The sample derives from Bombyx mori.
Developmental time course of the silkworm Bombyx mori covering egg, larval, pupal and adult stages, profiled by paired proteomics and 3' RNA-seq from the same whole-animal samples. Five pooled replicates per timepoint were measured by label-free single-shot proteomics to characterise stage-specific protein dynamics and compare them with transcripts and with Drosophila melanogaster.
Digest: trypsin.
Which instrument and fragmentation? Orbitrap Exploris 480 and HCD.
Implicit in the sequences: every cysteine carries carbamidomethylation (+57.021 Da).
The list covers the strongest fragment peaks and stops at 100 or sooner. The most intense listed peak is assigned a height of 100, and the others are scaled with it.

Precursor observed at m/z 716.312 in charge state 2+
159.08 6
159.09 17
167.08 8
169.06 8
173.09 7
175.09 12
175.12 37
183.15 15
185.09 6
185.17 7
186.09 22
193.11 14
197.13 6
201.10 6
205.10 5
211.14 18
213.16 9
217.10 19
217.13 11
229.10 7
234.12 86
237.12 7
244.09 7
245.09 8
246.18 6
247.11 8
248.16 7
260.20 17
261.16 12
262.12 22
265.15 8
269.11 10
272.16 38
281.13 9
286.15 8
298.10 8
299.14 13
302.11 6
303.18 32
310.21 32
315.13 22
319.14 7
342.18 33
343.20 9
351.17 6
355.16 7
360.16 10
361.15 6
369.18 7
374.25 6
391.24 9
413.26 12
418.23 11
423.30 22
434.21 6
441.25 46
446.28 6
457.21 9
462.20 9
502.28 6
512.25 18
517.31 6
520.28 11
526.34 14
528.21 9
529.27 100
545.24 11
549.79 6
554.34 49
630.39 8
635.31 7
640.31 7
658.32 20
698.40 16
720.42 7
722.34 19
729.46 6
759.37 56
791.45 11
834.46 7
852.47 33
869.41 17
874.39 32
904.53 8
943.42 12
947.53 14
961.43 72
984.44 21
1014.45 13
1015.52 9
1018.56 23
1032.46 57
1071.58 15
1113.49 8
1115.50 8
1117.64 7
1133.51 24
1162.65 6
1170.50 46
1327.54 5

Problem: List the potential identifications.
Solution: NFGEDFSDEMLK (high, 99%)

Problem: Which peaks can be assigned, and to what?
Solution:
- a2, 234.12
- b2-NH3, 245.09
- y2, 260.20
- b2, 262.12
- b3, 319.14
- y3, 391.24
- y4, 520.28
- y5, 635.31
- y6, 722.34
- y7, 869.41
- y8, 984.44
- y9, 1113.49
- y10, 1170.50
Looks chimeric with: MPIVIPSNYTASDTEPEQR [z=3] - y1 175.12, y2 303.18, b3 342.18, b4 441.25, y4 529.27, b5 554.34, y5 658.32, y6 759.37, b8 852.47, y7 874.39, y8 961.43, y9 1032.46, y10 1133.51